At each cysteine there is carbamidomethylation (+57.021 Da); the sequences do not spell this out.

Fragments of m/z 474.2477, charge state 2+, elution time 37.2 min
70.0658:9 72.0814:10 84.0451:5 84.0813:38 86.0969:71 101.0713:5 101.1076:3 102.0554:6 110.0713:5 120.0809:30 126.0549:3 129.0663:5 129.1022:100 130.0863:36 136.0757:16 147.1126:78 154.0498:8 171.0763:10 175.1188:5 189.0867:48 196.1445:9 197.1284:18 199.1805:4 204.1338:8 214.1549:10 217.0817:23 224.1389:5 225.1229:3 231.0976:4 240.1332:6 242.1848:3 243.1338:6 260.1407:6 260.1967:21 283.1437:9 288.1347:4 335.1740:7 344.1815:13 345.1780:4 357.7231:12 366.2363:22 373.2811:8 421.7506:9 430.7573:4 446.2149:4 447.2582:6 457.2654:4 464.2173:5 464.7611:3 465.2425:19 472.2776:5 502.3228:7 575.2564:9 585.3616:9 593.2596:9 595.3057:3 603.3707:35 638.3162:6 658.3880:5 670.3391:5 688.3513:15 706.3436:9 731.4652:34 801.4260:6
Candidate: QILEEMGK
Match confidence: secure
Other candidates: none found
PTMs: none | Elemental formula: C40H70N10O14S | Calculated mass: 946.4794 Da | Matched intensity: 46% | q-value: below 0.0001 | Residues the ladder does not order: Q1-I2
Peaks accounted for:
147.1126 → y1
204.1338 → y2
335.1740 → y3
464.2173 → y4
593.2596 → y5
706.3436 → y6
129.1022 → y1-H2O
130.0863 → y1-NH3
224.1389 → b2-H2O
225.1229 → b2-NH3
595.3057 → b5-H2O
101.0713 → a1
214.1549 → a2
465.2425 → prec-H2O 2+
84.0451 → imm. E-H2O
84.0813 → imm. K-NH3
86.0969 → imm. L/I
101.1076 → imm. K
102.0554 → imm. E

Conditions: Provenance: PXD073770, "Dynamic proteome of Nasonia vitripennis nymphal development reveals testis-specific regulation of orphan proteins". The sample was taken from Nasonia vitripennis. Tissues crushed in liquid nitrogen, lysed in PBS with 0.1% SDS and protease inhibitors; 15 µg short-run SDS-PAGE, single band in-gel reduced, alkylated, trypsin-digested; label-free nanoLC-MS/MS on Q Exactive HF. The proteins underwent trypsin digestion. What were the spectra measured on? Q Exactive HF.